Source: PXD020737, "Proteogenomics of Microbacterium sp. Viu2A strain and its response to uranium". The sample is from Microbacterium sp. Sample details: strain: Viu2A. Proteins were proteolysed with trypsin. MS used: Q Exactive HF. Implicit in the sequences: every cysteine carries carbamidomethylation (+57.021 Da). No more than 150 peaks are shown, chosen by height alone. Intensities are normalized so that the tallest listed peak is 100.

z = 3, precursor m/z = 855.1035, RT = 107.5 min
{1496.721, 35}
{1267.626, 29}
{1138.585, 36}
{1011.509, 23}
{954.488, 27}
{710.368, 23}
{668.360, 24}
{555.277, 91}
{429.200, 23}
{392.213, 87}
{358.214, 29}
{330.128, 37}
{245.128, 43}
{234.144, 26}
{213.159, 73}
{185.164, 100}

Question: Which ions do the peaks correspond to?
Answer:
- 185.164: a2
- 213.159: b2
- 234.144: y2
- 245.128: internal PF
- 330.128: internal EEA
- 358.214: internal PFL
- 392.213: y4
- 429.200: internal VEEA
- 555.277: y5
- 668.360: y6
- 710.368: b7
- 954.488: b9
- 1011.509: y18²⁺
- 1138.585: y10
- 1267.626: y11
- 1496.721: y13

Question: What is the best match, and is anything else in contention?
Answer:
1. LVEEAPAPFLTQEQNDLLYSASK (confidence 0.99)